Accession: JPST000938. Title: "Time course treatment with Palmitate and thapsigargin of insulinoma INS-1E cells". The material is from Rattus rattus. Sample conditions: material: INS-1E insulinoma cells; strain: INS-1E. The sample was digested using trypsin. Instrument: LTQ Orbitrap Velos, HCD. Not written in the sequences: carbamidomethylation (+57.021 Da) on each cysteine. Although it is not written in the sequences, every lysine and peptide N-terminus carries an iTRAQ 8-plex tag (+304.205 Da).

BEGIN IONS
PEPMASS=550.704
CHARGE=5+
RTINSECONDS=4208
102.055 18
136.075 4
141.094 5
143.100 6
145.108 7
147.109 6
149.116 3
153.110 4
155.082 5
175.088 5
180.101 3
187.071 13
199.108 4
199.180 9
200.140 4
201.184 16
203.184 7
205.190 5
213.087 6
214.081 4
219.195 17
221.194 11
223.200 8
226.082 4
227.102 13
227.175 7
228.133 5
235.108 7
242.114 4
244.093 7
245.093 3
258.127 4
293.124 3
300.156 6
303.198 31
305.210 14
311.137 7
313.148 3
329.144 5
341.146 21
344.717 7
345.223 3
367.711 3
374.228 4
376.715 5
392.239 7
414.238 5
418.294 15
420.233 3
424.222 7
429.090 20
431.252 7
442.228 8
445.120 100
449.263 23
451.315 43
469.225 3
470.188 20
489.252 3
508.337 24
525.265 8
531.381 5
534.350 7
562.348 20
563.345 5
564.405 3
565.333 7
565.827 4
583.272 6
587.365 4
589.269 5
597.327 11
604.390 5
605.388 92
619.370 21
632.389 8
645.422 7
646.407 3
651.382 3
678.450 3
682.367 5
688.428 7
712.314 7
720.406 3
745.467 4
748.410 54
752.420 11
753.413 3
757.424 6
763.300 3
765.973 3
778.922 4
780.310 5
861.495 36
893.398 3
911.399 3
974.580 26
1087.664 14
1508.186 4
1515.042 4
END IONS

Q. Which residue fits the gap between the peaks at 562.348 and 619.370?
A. The spacing of 57.022 matches glycine (G), whose residue mass is 57.021.

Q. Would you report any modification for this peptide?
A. Yes, specifically oxidation on M18.

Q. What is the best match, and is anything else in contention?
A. SGLGELILPENEPGSSIM(+15.99)PGK
Confidence: 0.99

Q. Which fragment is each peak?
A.
102.055  immonium E
155.082  int PG
187.071  int GE
199.108  int PE-CO
199.180  int LI-CO
226.082  int EN-H2O
227.102  int PE
227.175  int LI
228.133  int GLG
242.114  int PGS
244.093  int EN
245.093  int M(+15.99)P
300.156  int LGE
303.198  y3++
305.210  cleaved tag
329.144  int PGSS
341.146  int PEN
344.717  y4-CH4SO++
345.223  y4-CH4SO++ iso1
376.715  y4++
392.239  b1
431.252  b2-H2O
442.228  int PGSSI
449.263  b2
451.315  y1
470.188  int PENE
508.337  y2
534.350  a3
562.348  b3
563.345  b3 iso1
565.333  y9-CH4SO++
565.827  y9-CH4SO++ iso1
589.269  int PGSSIM(+15.99)
597.327  y9++
605.388  y3
619.370  b4
688.428  y4-CH4SO
720.406  a5
748.410  b5
752.420  y4
753.413  y4 iso1
861.495  b6
974.580  b7
1087.664  b8

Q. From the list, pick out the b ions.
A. b1, b2, b3, b4, b5, b6, b7 and b8.

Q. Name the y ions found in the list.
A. y1, y2, y3, y4 and y9.

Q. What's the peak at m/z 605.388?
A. What appears at m/z 605.388 is y3, namely the last 3 residues (PGK), charge 1+.